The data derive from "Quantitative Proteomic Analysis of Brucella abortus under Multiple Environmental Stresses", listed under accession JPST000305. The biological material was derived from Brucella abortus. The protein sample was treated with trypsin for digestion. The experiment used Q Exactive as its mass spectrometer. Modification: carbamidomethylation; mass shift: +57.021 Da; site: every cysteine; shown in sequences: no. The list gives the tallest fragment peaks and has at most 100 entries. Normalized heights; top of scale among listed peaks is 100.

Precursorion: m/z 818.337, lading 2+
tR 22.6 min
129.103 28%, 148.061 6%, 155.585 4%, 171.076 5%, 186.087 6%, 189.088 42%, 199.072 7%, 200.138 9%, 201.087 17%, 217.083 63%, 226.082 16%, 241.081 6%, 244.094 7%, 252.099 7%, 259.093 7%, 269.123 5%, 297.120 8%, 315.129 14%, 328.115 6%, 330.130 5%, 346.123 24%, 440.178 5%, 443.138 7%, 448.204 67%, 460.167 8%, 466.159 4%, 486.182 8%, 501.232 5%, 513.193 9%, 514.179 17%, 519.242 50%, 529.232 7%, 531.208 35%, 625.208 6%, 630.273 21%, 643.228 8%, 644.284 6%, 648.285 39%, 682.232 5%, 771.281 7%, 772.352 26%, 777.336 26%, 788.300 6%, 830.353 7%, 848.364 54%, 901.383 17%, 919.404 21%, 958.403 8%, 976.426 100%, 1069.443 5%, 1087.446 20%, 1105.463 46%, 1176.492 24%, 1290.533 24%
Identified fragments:
- 148.06: y1
- 448.20: y4
- 519.24: y5
- 648.29: y6
- 777.34: y7
- 848.36: y8
- 919.40: y9
- 976.43: y10
- 1105.46: y11
- 1176.49: y12
- 1290.53: y13
- 217.08: b2
- 346.12: b3
- 460.17: b4
- 531.21: b5
- 788.30: b8
- 501.23: y5-H2O
- 630.27: y6-H2O
- 830.35: y8-H2O
- 901.38: y9-H2O
- 958.40: y10-H2O
- 1087.45: y11-H2O
- 199.07: b2-H2O
- 328.12: b3-H2O
- 443.14: b4-NH3
- 513.19: b5-H2O
- 514.18: b5-NH3
- 643.23: b6-NH3
- 771.28: b8-NH3
- 189.09: a2
- 186.09: NA internal
- 200.14: AK internal
- 201.09: AE internal
- 226.08: EN-H2O internal
- 241.08: EE-H2O internal
- 244.09: EN internal
- 259.09: EE internal
- 297.12: ENA-H2O internal
- 315.13: ENA internal
- 330.13: AEE internal
Possible sequences:
* SEENAEGAAEEAKDGE | 0.99
Calculated monoisotopic mass: 1634.6544 Da
Share of listed intensity explained: 88%
Cleavages seen: 12 of 15
Protein's organism: Brucella abortus
Residues whose order the peaks leave open: S1-E2, K13-G15